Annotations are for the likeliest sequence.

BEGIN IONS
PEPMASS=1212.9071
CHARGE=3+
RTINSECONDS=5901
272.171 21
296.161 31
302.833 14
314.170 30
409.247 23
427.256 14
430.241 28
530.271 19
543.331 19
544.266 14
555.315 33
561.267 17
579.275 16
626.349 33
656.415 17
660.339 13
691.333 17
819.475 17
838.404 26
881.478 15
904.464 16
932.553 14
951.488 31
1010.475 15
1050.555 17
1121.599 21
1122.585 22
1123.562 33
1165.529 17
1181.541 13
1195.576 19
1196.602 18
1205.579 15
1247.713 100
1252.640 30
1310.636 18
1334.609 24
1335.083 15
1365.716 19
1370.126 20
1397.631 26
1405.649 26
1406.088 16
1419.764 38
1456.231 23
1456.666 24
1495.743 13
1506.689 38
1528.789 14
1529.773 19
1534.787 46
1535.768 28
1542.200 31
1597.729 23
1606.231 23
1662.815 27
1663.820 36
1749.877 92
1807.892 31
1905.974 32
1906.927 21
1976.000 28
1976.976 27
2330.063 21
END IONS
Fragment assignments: 296.161 -> b3-H2O; 314.170 -> b3; 409.247 -> b4-H2O; 427.256 -> b4; 544.266 -> y4; 555.315 -> b5; 626.349 -> b6; 691.333 -> y5; 838.404 -> y6; 881.478 -> b9-H2O; 951.488 -> y7; 1050.555 -> y8; 1121.599 -> y9; 1252.640 -> y10; 1334.609 -> b27-H2O++; 1365.716 -> y11
Peptide call: [Delta:H(2)C(2)]-ISSIQATTAAGSGHPTSC[Carbamidomethyl]C[Carbamidomethyl]SAAEIMAVLFFHTMR
Conf.: 40%
Lower-ranked matches: something unlisted - 60%

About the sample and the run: Species of origin: Mus musculus. Conditions of this sample: strain: C57BL/6; material: jejunum enterocytes. Cleavage enzyme: trypsin. Which fragmentation method? HCD.